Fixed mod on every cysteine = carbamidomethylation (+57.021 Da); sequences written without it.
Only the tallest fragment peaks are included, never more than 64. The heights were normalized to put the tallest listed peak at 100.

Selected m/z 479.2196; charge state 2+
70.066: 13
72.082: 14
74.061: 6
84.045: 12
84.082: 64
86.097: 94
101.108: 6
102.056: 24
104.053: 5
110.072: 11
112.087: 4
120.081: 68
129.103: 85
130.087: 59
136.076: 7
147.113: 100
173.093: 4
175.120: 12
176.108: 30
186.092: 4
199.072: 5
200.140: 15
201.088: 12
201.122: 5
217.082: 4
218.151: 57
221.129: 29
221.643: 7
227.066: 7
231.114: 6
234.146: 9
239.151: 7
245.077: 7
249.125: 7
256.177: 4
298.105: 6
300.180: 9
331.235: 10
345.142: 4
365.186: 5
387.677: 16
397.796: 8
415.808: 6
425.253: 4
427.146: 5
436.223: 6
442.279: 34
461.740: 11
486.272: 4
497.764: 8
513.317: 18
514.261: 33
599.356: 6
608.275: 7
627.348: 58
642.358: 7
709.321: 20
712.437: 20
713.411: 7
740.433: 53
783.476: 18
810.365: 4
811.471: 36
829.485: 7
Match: FTTGDAMSK, probability 99%
Elemental formula: C40H64N10O15S | Precursor mass error: -2.8 ppm | Share of listed intensity explained: 40% | Organism: Homo sapiens | Precursor neutral mass: 956.425 Da | Order not fixed by the main ion series: G4-D5
Fragment matches: 147.113 y1, 234.146 y2, 365.186 y3, 436.223 y4, 608.275 y6, 709.321 y7, 810.365 y8, 249.125 b2, 129.103 y1-H2O, 130.087 y1-NH3, 231.114 b2-H2O, 221.129 a2, 345.142 int. TGDA, 74.061 imm(T), 84.082 imm(K-NH3), 101.108 imm(K), 104.053 imm(M), 120.081 imm(F)

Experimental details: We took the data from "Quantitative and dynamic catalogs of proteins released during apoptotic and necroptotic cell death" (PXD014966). Sample source (organism): Homo sapiens. The sample: time: 7 h; method: label-free. The digestion used trypsin. Fragmentation: HCD.